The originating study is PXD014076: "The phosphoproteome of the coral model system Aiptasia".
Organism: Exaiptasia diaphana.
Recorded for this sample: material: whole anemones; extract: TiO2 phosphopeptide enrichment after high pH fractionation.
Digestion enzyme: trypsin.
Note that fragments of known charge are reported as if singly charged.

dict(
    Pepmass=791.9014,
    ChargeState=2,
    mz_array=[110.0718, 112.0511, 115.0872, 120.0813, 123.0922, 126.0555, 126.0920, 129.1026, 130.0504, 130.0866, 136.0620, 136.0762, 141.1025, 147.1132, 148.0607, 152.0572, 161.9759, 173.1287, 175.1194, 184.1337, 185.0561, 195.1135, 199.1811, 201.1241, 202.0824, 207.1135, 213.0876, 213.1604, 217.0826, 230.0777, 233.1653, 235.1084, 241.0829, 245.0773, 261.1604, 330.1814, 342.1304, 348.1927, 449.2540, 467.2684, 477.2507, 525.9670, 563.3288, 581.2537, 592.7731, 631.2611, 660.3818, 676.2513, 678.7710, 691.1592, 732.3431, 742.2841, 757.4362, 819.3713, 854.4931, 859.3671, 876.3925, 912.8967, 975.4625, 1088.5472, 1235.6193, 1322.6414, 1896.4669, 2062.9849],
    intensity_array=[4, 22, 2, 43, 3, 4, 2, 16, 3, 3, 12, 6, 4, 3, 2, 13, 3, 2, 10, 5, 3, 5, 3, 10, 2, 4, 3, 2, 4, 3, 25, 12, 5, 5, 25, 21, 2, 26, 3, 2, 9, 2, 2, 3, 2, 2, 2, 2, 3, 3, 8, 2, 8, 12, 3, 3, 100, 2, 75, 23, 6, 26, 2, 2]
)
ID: FLSFLVGSQNSNNR
Probability correct: 0.99
Mods: none
Elemental formula: C69H107N21O22
Matched intensity: 70%
Bonds covered: 8 of 13
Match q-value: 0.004
Source protein: Ubiquitinyl hydrolase 1 (A0A913YUI4)
Location: 2134-2147
Stretches of unproven order: F1-L2, Q9-N13
Labelled peaks: y8 = 876.3925, y9 = 975.4625, imm(F) = 120.0813, b3 = 348.1927, y12 = 1322.6414, b2 = 261.1604, a2 = 233.1653, y10 = 1088.5472, b3-H2O = 330.1814, internal SF = 235.1084, y7 = 819.3713, y1 = 175.1194, internal LS = 201.1241, b4-H2O = 477.2507, y6 = 732.3431, y11 = 1235.6193, internal SF-CO = 207.1135, y8-NH3 = 859.3671, internal LS-CO = 173.1287, internal NS = 202.0824, internal LV = 213.1604